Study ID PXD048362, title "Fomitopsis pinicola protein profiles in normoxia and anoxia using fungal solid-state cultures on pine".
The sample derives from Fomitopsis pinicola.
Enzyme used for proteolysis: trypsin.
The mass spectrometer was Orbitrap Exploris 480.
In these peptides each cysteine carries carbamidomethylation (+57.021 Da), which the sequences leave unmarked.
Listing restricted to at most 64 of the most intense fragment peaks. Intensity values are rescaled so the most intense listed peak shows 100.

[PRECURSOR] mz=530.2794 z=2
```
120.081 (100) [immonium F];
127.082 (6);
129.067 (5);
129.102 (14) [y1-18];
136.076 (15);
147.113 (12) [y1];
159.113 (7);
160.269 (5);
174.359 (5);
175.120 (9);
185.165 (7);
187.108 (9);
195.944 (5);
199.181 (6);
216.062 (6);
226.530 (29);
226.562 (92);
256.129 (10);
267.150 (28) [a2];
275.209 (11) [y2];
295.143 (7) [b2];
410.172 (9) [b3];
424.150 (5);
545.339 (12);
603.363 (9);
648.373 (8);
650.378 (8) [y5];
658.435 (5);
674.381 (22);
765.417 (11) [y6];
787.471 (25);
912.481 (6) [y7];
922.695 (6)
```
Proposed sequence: FFDFLDKK
Conf.: 99%
Close rivals: none found
PTMs: none | Calculated monoisotopic mass: 1058.5437 Da | Mass error: +0.5 ppm | Share of listed intensity explained: 40% | Protein match: Glycosyltransferase family 15 protein (FOMPIDRAFT_133816, S8G7L6) | Protein positions: 291-298